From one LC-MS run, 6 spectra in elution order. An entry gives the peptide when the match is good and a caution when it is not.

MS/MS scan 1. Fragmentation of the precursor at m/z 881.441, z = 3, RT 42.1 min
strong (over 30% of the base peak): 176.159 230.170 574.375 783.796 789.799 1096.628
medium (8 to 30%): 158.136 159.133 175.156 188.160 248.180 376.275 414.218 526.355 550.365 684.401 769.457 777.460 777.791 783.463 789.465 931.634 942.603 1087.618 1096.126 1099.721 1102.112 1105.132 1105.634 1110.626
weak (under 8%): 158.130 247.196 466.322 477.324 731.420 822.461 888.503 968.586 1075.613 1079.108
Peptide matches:
  (tmt)-S(ph)DRRS(ph)VAS(ph)SQPAK(tmt)PTK(tmt) | outside chance, 25%
  (tmt)-S(ph)DRRS(ph)VASS(ph)QPAK(tmt)PTK(tmt) | outside chance, 25%
  (tmt)-S(ph)DRRSVAS(ph)S(ph)QPAK(tmt)PTK(tmt) | outside chance, 25%
  (tmt)-SDRRS(ph)VAS(ph)S(ph)QPAK(tmt)PTK(tmt) | outside chance, 10%
Protein: Tight junction protein 1 (TJP1, Q07157)
Assigned peaks for the first candidate:
376.28	y1
477.32	y2
574.38	y3
931.63	y4
466.32	y4^2
1099.72	y6
550.37	y6^2
414.22	b2-98
526.36	int. PAK(tmt)
230.17	whole tag

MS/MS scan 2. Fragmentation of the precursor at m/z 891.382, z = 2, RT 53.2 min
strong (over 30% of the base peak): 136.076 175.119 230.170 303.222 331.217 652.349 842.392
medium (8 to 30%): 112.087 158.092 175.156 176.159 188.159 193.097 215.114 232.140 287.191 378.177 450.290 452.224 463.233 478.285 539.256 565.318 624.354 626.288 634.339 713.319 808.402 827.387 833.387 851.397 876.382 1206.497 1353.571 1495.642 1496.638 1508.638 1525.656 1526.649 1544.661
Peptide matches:
  (tmt)-TFSSSS(ph)YSSSGYGR | uncertain, 60%
  (tmt)-TFSSS(ph)SYSSSGYGR | outside chance, 35%
Protein: Plectin (PLEC, Q15149)
Assigned peaks for the first candidate:
175.12	y1
232.14	y2
452.22	y4
539.26	y5
626.29	y6
713.32	y7
876.38	y8
331.22	b1
478.29	b2
565.32	b3
652.35	b4
158.09	y1-17
215.11	y2-17
378.18	y3-17
1206.50	y12-98
1353.57	y13-98
634.34	b4-18
808.40	b6-98
303.22	a1
450.29	a2
624.35	a4
842.39	precursor-98^2
112.09	immonium R-17
136.08	immonium Y
230.17	whole tag

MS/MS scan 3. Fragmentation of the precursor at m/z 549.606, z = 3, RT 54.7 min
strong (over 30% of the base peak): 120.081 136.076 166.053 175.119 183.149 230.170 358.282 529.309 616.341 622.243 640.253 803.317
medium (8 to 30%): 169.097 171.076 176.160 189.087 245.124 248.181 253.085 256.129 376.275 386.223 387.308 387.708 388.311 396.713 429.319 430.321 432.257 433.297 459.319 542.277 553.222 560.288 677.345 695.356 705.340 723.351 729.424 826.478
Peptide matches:
  (tmt)-S(ph)SSSYPISPAVSR | uncertain, 50%
  (tmt)-SS(ph)SSYPISPAVSR | uncertain, 45%
Protein: Plectin (PLEC, Q15149)
Assigned peaks for the first candidate:
175.12	y1
432.26	y4
529.31	y5
616.34	y6
729.42	y7
826.48	y8
245.12	y2-17
386.22	b2-98
553.22	b3-18
560.29	b4-98
640.25	b4-18
723.35	b5-98
803.32	b5-18
256.13	int. SPA
136.08	immonium Y
230.17	whole tag

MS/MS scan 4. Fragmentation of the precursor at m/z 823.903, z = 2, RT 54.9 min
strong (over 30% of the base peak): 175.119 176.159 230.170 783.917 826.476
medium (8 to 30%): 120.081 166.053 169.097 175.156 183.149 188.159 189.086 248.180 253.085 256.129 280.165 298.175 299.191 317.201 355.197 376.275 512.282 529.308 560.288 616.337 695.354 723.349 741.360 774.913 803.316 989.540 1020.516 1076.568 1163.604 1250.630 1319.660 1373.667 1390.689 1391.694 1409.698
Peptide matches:
  (tmt)-S(ph)SSSYPISPAVSR | favoured, 80%
  (tmt)-SS(ph)SSYPISPAVSR | outside chance, 15%
Protein: Plectin (PLEC, Q15149)
Assigned peaks for the first candidate:
175.12	y1
529.31	y5
616.34	y6
826.48	y8
989.54	y9
1076.57	y10
1163.60	y11
1250.63	y12
512.28	y5-17
560.29	b4-98
723.35	b5-98
803.32	b5-18
1020.52	b8-98
774.91	precursor-98^2
256.13	int. SPA
280.17	int. PIS-18
298.18	int. PIS
355.20	int. SPAV
230.17	whole tag

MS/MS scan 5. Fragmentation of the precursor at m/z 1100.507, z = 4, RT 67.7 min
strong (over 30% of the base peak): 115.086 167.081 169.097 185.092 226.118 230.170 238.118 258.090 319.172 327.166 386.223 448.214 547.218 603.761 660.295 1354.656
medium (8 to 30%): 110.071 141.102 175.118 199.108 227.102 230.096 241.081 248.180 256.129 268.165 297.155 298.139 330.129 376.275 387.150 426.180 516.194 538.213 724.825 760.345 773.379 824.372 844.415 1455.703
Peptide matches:
  (tmt)-SS(ph)PC(cam)HSQLLEAQTPEASQASPC(cam)PAVTPSAPSAALPDEGSR as its M+1 isotope | favoured, 70%
  (tmt)-S(ph)SPC(cam)HSQLLEAQTPEASQASPC(cam)PAVTPSAPSAALPDEGSR as its M+1 isotope | outside chance, 15%
Protein: 182 kDa tankyrase-1-binding protein (TNKS1BP1, Q9C0C2)
Assigned peaks for the first candidate:
175.12	y1
319.17	y3
448.21	y4
660.30	y6
773.38	y7
844.42	y8
1354.66	y14
1455.70	y15
547.22	b7^2
603.76	b8^2
724.83	b10^2
760.35	b11^2
824.37	b12^2
386.22	b2-98
538.21	b7-18^2
141.10	int. PA-28
167.08	int. SP-18
169.10	int. PA
185.09	int. SP
199.11	int. TP
227.10	int. PE
230.10	int. PC(cam)-28
238.12	int. ASP-18
256.13	int. ASP
258.09	int. PC(cam)
268.17	int. PAV
298.14	int. PEA
327.17	int. QTP
426.18	int. PC(cam)PA
110.07	immonium H
230.17	whole tag

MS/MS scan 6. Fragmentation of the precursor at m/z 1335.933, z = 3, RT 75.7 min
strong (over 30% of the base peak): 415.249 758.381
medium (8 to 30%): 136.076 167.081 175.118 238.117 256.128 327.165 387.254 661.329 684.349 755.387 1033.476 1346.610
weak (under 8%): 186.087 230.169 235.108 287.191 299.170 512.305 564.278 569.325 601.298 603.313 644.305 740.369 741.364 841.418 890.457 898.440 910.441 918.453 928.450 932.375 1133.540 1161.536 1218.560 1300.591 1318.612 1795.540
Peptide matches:
  (tmt)-GQPGN(deam)AY(ph)DGAGQPSAAYLSMSQGAVANANSTPPPYER as its M+1 isotope | favoured, 80%
  (tmt)-GQPGNAYDGAGQPSAAYLSMSQGAVANANST(ph)PPPYER as its M+2 isotope | outside chance, 5%
Protein: RNA-binding protein 14 (RBM14, Q96PK6)
Assigned peaks for the first candidate:
175.12	y1
564.28	y4
661.33	y5
758.38	y6
287.19	b1
415.25	b2
512.31	b3
569.33	b4
684.35	b5
755.39	b6
644.31	y5-17
740.37	y6-18
841.42	y7-18
928.45	y8-18
387.25	a2
186.09	int. GQ
235.11	int. AY
238.12	int. PSA-18
256.13	int. PSA
299.17	int. GAVA
327.17	int. PSAA
603.31	int. PSAAYL
136.08	immonium Y
230.17	whole tag

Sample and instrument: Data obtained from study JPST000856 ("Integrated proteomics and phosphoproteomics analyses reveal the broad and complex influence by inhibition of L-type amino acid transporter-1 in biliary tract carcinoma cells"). Taxonomy: Homo sapiens. The sample: strain: KKU-213; material: biliary tract cancer cells; extract: IMAC phosphopeptide enrichment. The digestion used trypsin. The measurements were made on Q Exactive.